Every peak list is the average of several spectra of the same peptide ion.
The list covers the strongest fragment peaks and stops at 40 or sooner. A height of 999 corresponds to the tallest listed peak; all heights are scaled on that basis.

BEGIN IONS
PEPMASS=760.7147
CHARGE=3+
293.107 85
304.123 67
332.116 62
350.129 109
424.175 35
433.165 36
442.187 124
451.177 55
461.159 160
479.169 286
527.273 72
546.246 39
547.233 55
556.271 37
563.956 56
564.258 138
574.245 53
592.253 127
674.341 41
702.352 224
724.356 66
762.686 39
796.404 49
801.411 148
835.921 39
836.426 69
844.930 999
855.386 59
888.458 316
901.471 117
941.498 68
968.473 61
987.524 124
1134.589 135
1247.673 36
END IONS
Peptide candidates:
1. EGYEIPAGTDIFVSVYNLHR (99%)
Chemical formula: C104H154N26O32
Matched intensity: 79%
Cleavages seen: 9 of 19
Order not fixed by the main ion series: E1-Y3, A7-D10, S14-V15, Y16-R20
Peak labels:
293.107	YE internal
332.116	b3-H2O
350.129	b3
442.187	PAGTD internal
451.177	a4
461.159	b4-H2O
479.169	b4
564.258	a5
574.245	b5-H2O
592.253	b5
702.352	y5
796.404	y14^2
835.921	y15-H2O^2
836.426	y15-H2O^2+i
844.930	y15^2
888.458	y7
901.471	y16^2
987.524	y8
1134.589	y9
1247.673	y10

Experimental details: Sample organism: Zea mays. Fragmentation by CID.